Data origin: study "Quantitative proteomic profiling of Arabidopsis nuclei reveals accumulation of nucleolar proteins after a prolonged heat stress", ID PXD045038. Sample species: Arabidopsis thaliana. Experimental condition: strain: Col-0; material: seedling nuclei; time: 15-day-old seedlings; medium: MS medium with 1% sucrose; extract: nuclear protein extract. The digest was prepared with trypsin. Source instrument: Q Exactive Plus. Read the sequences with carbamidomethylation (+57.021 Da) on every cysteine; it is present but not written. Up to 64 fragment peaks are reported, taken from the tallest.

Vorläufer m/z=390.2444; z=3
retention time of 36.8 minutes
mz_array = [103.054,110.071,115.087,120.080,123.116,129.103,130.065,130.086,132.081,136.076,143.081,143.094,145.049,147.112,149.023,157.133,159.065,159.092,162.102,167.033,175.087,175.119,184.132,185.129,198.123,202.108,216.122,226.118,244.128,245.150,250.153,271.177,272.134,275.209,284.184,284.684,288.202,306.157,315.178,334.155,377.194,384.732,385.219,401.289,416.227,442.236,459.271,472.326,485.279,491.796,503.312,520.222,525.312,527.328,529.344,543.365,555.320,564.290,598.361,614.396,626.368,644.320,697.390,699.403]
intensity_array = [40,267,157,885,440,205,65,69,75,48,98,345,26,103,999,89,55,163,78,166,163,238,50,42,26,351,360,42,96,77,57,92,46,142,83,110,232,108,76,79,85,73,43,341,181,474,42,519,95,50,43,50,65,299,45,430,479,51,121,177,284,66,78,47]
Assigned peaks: 175.119 -> y_1; 288.202 -> y_2; 401.289 -> y_3; 472.326 -> y_4; 543.365 -> y_5; 614.396 -> y_6; 272.134 -> b_2; 385.219 -> b_3; 442.236 -> b_4; 555.320 -> b_5; 626.368 -> b_6; 697.390 -> b_7; 271.177 -> y_2-NH3; 527.328 -> a_5; 598.361 -> a_6
Best candidate: RDIGLAAAILR (very high, 99%)
Modifications: none
Precursor neutral mass: 1167.711 Da
Residues the ladder does not order: R1-D2